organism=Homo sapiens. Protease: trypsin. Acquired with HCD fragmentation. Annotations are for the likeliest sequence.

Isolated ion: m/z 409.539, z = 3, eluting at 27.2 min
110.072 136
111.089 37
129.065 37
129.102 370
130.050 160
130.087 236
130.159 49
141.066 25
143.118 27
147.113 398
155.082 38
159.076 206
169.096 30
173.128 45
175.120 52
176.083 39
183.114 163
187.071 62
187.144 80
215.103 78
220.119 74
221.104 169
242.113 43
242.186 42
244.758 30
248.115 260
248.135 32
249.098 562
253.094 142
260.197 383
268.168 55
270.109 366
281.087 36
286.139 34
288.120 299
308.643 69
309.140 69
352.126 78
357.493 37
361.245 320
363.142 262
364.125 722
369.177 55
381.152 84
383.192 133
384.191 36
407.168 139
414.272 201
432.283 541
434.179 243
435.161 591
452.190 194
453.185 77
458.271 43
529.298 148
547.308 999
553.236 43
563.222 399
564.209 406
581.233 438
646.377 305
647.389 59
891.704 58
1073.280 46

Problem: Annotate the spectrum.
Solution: y1 +K = 147.113, y2 +L = 260.197, y3 +T = 361.245, y4 +A = 432.283, y5 +D = 547.308, y6 +V = 646.377, b3 +QHD = 381.152, b4 +A = 452.190, b5 +E = 581.233, y1-H2O = 129.102, y1-NH3 = 130.087, y2-H2O = 242.186, y4-H2O = 414.272, y5-H2O = 529.298, b2-H2O = 248.115, b2-NH3 = 249.098, b3-H2O = 363.142, b3-NH3 = 364.125, b4-H2O = 434.179, b4-NH3 = 435.161, b5-H2O = 563.222, b5-NH3 = 564.209, a5 = 553.236, DA-CO internal = 159.076, DA internal = 187.071, VD internal = 215.103, HD internal = 253.094, DAT-H2O internal = 270.109, VDA internal = 286.139, DAT internal = 288.120, imm(H) = 110.072

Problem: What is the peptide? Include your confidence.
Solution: QHDAEVDATLK (very strong, 99%)

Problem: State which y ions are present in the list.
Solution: y1, y2, y3, y4, y5 and y6.

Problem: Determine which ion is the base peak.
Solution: The ion at m/z 547.308 is y5, corresponding to the last 5 residues (DATLK), charge 1+.

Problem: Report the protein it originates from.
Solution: Collagen alpha-1(II) chain (COL2A1, P02458), residues 1250 to 1260.

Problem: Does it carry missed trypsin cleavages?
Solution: No missed sites.